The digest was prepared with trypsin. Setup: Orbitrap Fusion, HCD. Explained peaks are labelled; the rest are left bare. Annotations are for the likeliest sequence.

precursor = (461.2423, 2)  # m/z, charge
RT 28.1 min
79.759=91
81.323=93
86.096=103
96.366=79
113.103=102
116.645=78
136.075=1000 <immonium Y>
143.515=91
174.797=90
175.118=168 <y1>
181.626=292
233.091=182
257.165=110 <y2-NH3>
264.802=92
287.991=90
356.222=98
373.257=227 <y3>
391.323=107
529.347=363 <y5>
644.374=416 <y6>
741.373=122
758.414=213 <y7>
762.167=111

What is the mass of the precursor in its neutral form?
Mass (neutral) 920.470 Da, computed as (m/z − 1.00728) × 2.

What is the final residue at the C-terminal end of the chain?
R, arginine.

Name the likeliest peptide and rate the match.
YNDGVVVR
Conf.: 0.99

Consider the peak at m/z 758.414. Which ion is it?
m/z 758.414 represents y7, namely the last 7 residues (NDGVVVR), charge 1+.

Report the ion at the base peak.
At m/z 136.075: immonium Y, corresponding to the immonium ion of tyrosine.

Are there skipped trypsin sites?
Zero.

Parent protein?
DNA-directed RNA polymerase I subunit 2 (NRPA2, F4I366), residues 109 to 116; number of other genes with the same peptide: 1.